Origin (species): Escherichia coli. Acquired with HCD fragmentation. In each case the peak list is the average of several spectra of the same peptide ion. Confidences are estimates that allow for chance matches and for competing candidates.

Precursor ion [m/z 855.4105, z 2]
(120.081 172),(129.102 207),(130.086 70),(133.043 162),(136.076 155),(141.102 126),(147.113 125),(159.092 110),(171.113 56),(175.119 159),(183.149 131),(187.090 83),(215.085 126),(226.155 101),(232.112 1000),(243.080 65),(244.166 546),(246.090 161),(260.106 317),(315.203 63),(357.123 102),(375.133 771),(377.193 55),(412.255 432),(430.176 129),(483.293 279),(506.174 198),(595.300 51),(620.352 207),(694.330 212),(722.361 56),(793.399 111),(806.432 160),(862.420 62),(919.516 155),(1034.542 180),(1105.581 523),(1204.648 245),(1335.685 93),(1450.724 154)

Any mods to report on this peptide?
Yes, this peptide carries carbamidomethylation on C1 and deamidation on N3.

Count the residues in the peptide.
It has 15 residues.

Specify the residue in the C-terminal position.
Lysine [K].

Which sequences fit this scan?
C(cam)VN(deam)MVADLWHAPAPK (99%)

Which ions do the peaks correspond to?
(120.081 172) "?",(129.102 207) "y1-H2O",(130.086 70) "y1-NH3",(133.043 162) "a1",(136.076 155) "?",(141.102 126) "?",(147.113 125) "y1",(159.092 110) "immonium W",(171.113 56) "VA internal",(175.119 159) "?",(183.149 131) "?",(187.090 83) "?",(215.085 126) "?",(226.155 101) "y2-H2O",(232.112 1000) "a2",(243.080 65) "?",(244.166 546) "y2",(246.090 161) "?",(260.106 317) "b2",(315.203 63) "y3",(357.123 102) "b3-H2O",(375.133 771) "b3",(377.193 55) "HAPA internal",(412.255 432) "y4",(430.176 129) "?",(483.293 279) "y5",(506.174 198) "b4",(595.300 51) "?",(620.352 207) "y6",(694.330 212) "?",(722.361 56) "?",(793.399 111) "?",(806.432 160) "y7",(862.420 62) "?",(919.516 155) "y8",(1034.542 180) "y9",(1105.581 523) "y10",(1204.648 245) "y11",(1335.685 93) "y12",(1450.724 154) "y13"

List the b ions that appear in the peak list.
b2, b3 and b4.